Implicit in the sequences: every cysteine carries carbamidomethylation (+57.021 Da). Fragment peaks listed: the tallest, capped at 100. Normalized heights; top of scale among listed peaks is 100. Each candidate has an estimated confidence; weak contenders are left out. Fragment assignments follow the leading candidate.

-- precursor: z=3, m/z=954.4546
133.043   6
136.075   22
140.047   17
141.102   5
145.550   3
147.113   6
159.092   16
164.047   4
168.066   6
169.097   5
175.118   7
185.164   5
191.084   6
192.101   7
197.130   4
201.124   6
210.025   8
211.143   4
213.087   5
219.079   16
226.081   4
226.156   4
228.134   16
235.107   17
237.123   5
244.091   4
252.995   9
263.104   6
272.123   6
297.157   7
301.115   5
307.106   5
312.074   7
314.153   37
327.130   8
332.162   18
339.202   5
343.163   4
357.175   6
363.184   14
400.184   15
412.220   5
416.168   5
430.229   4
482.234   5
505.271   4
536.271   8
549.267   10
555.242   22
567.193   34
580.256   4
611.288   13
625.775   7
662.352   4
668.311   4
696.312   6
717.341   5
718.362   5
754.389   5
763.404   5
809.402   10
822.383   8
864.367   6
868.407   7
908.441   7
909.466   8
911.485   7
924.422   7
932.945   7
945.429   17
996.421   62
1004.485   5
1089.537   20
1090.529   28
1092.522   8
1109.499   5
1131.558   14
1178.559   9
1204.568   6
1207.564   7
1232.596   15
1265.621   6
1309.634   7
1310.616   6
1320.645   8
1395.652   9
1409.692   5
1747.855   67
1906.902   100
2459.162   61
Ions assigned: 147.113 y1, 363.184 y3, 549.267 y4, 662.352 y5, 763.404 y6, 1092.522 y9, 1207.564 y10, 1320.645 y11, 2459.162 y22, 1265.621 y23^2, 219.079 b2, 332.162 b3, 314.153 b3-H2O, 482.234 b5-H2O, 1310.616 b13-H2O, 191.084 a2, 297.157 internal-PAQ, 159.092 imm(W)
Peptide matches:
  MSLAPAQGQSDKNNVIDDDVTLWSEK 90%
Molecular formula: C121H193N33O45S; Calculated monoisotopic mass: 2860.3549 Da; Precursor error: -4.5 ppm; Matched intensity: 23%; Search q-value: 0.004; Protein's organism: Nematostella vectensis; Measured neutral mass: 2860.342 Da; Cleavage: one end was not made by the enzyme

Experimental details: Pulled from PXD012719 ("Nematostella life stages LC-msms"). Derived from Nematostella vectensis. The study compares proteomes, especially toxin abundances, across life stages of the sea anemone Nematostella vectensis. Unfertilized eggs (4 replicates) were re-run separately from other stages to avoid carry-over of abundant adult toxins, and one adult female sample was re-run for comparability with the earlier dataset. Proteolysis: trypsin. Tandem mass spectra were obtained on Q Exactive. Multiply charged fragments may be listed at their singly charged m/z, since the data were charge-deconvoluted.